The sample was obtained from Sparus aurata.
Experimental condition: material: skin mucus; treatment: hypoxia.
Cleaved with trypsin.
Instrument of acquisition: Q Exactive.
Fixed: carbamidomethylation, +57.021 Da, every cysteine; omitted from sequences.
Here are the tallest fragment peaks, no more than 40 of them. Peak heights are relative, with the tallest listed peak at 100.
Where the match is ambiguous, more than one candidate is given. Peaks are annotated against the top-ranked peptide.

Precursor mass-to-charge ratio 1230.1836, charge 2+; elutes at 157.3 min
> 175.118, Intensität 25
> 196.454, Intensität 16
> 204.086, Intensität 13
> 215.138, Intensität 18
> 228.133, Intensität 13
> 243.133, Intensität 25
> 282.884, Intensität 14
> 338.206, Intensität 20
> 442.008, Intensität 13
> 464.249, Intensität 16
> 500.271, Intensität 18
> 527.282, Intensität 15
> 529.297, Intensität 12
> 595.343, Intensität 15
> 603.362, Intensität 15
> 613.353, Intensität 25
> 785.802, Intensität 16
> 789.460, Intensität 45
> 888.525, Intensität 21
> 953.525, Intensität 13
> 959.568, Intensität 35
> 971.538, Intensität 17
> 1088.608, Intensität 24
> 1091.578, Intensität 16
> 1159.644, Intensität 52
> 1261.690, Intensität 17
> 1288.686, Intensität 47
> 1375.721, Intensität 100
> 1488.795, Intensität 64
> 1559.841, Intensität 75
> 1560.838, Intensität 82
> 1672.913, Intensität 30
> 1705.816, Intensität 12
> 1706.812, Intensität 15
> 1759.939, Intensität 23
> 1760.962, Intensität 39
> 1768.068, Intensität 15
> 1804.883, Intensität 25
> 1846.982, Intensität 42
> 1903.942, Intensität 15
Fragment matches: y1 +R 175.118, y5 603.362, y7 +SV 789.460, y8 +V 888.525, y9 +A 959.568, y10 +E 1088.608, y11 +A 1159.644, y12 +E 1288.686, y13 +S 1375.721, y14 +L 1488.795, y15 +A 1559.841, y16 +L 1672.913, y17 +S 1759.939, y18 +S 1846.982, b2 +EL 243.133, b5 +LSG 500.271, b6 +L 613.353, b10 971.538, b3-H2O 338.206, b6-H2O 595.343, b10-H2O 953.525, a2 215.138, y15 iso1 1560.838
Match: ELLSGLSSLALSEAEAVSVMALLR
Probability correct: 0.90
Mods: none
Molecular formula: C107H187N27O36S
Mass error: +7.1 ppm
Explained intensity: 75%
Backbone bonds with an ion: 16 of 23
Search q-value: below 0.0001
Protein's organism: Sparus aurata